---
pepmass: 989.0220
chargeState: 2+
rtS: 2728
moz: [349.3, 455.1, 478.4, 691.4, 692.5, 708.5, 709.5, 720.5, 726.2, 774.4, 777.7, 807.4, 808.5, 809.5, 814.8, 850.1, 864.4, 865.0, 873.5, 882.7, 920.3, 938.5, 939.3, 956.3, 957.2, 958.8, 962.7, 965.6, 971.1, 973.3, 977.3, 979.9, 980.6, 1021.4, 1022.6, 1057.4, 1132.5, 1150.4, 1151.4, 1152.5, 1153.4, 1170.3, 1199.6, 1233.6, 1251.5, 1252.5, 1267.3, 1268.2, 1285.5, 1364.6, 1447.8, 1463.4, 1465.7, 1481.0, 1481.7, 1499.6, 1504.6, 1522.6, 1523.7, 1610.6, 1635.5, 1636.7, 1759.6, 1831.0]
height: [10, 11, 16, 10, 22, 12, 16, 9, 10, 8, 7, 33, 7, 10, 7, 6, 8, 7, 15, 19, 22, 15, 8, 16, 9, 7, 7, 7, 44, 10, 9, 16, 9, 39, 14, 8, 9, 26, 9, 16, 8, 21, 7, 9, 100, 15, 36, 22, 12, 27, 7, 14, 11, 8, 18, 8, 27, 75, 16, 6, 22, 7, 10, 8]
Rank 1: VNQIGTLTETLDTIEMAK
Conf.: 0.90
Modified residues: none; Formula: C84H145N21O31S; Calculated mass: 1976.0136 Da; Error: +8.0 ppm; Bonds covered: 15 of 17; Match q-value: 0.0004; Taxon: Acetobacterium wieringae; Order taken from the database: V1-N2, T13-I14
Annotated peaks: 349.3: y3; 455.1: b4; 692.5: y6; 726.2: b7; 807.4: y7; 808.5: y7 M+1; 809.5: b8-H2O or y15-H2O^2; 873.5: y16-H2O^2; 882.7: y16^2; 920.3: y8; 938.5: b9-H2O; 956.3: b9; 957.2: b9 M+1; 979.9: prec-H2O^2; 1021.4: y9; 1022.6: y9 M+1; 1057.4: b10; 1132.5: y10-H2O; 1150.4: y10; 1151.4: y10 M+1; 1152.5: b11-H2O; 1153.4: b11-H2O M+1; 1170.3: b11; 1233.6: y11-H2O; 1251.5: y11; 1252.5: y11 M+1; 1267.3: b12-H2O; 1268.2: b12-H2O M+1; 1285.5: b12; 1364.6: y12; 1447.8: y13-H2O; 1465.7: y13; 1481.7: b14-H2O; 1499.6: b14; 1504.6: y14-H2O; 1522.6: y14; 1523.7: y14 M+1; 1610.6: b15-H2O; 1635.5: y15; 1636.7: y15 M+1; 1759.6: b16; 1831.0: b17

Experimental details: The study's record names Acetobacterium wieringae and Anaerotignum neopropionicum DSM 3847. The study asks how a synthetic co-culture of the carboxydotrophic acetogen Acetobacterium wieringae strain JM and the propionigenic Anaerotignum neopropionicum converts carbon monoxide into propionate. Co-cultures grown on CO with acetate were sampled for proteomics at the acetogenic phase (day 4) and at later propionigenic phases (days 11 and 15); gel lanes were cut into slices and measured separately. Experimental condition: strain: Acetobacterium wieringae strain JM + Anaerotignum neopropionicum DSM 3847; material: cell pellet; treatment: carbon monoxide with 20 mM acetate; medium: basal medium with 1 mM formate, 0.1 g/L yeast extract, 20 mM acetate, CO/N2/CO2 (50:30:20) headspace; time: day 4; extract: SDS lysate, in-gel trypsin digest; fraction: gel slice 2. Protease used: trypsin. Peptides were fragmented with CID and the spectra were recorded on LTQ Orbitrap. Expect fragment mass errors of up to 0.5 m/z.